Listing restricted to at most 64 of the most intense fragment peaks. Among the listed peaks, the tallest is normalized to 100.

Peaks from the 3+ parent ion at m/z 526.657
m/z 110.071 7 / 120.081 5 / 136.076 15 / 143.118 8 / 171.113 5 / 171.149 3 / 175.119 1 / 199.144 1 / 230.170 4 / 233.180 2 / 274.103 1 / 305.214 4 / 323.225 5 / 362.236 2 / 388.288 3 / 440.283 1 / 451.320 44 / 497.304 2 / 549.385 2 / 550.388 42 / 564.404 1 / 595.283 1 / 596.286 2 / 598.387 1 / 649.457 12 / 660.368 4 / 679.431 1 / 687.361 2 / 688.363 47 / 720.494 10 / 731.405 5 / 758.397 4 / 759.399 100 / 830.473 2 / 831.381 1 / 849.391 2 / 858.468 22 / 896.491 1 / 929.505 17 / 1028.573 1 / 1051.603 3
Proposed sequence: (+304.21)-GYYAVAVVK(+304.21)
Conf.: 99%
Also possible: none close
Monoisotopic mass: 1576.9474 Da | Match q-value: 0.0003 | Measured neutral mass: 1576.949 Da
Peak annotations: y1+ (451.320), y2+ (550.388), y3+ (649.457), y4+ (720.494), b1+ (362.236), b3+ (688.363), b4+ (759.399), b5+ (858.468), b6+ (929.505), b7+ (1028.573), a2+ (497.304), a3+ (660.368), a4+ (731.405), a5+ (830.473), int AV-CO (143.118), int AV (171.113), int VV-CO (171.149), int VV (199.144), Imm-Y (136.076), tag ion (305.214)

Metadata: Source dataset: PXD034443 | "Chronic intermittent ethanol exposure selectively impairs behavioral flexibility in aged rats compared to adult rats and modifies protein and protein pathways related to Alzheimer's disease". The sample material stems from Rattus norvegicus. The sample: material: hippocampus; time: young adult (8 weeks old at start); tmt mix: ethanol gavage and water gavage rats; fraction: 16. Digestion of the proteins employed trypsin. Instrument: Q Exactive HF.